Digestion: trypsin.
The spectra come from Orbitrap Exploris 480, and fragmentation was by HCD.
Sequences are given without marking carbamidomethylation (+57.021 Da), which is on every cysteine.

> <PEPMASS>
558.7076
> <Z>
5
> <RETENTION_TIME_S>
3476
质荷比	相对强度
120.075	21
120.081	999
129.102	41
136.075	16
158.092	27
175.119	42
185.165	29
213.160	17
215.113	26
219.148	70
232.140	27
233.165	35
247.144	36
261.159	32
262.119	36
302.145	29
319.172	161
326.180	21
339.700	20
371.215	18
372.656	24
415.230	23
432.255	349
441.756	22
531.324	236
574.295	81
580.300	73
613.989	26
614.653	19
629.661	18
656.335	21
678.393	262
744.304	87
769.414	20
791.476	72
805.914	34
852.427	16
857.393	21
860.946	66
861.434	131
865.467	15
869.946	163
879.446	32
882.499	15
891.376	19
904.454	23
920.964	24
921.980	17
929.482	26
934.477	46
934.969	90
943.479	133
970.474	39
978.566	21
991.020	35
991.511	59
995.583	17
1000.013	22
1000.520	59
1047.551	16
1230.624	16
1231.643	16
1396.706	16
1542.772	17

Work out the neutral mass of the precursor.
2788.502 Da, which is the difference m/z − 1.00728 multiplied by 5.

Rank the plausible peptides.
QSKPNTILLPHHADADFLLFVLSGR, probability 0.99

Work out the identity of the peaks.
175.119 = y1, 232.140 = y2, 319.172 = y3, 432.255 = y4, 531.324 = y5, 678.393 = y6, 339.700 = y6++, 791.476 = y7, 656.335 = b6, 769.414 = b7, 882.499 = b8, 441.756 = b8++, 995.583 = b9, 869.946 = b16++, 580.300 = b16+++, 943.479 = b17++, 1000.013 = b18++, 158.092 = y1-NH3, 215.113 = y2-NH3, 302.145 = y3-NH3, 415.230 = y4-NH3, 326.180 = b3-H2O, 978.566 = b9-NH3, 860.946 = b16-H2O++, 861.434 = b16-NH3++, 934.477 = b17-H2O++, 934.969 = b17-NH3++, 991.020 = b18-H2O++, 991.511 = b18-NH3++, 1047.551 = b19-H2O++, 185.165 = internal-VL-CO, 213.160 = internal-VL, 219.148 = internal-FV-CO, 233.165 = internal-FL-CO, 247.144 = internal-FV, 261.159 = internal-FL, 120.081 = Imm-F

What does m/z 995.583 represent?
The ion b9 accounts for m/z 995.583: the first 9 residues (QSKPNTILL), charge 1+.

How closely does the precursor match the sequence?
That is an error of -0.3 ppm, since the calculated m/z is 558.7078.